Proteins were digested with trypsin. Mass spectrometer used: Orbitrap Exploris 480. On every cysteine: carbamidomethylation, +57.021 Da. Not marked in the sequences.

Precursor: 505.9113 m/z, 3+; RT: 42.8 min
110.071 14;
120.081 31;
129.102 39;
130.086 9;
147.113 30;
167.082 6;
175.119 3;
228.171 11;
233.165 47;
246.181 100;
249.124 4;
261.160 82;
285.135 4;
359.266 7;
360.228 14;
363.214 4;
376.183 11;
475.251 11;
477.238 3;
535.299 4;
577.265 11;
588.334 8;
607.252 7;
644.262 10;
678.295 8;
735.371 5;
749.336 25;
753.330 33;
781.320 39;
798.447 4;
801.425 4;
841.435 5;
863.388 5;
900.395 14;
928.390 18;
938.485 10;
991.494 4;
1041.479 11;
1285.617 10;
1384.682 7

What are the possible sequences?
AEDRGDHFLVN[+0.9840]GGK, probability 99%

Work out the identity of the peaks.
[(110.071, "imm(H)"), (120.081, "imm(F)"), (129.102, "y1-H2O"), (130.086, "y1-NH3"), (147.113, "y1"), (233.165, "internal FL-CO"), (261.160, "internal FL"), (285.135, "internal HF"), (360.228, "internal FLV"), (376.183, "y4"), (475.251, "y5"), (588.334, "y6"), (644.262, "b6"), (753.330, "a7"), (781.320, "b7"), (900.395, "a8"), (928.390, "b8"), (1041.479, "b9")]

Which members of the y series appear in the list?
y1, y4, y5 and y6.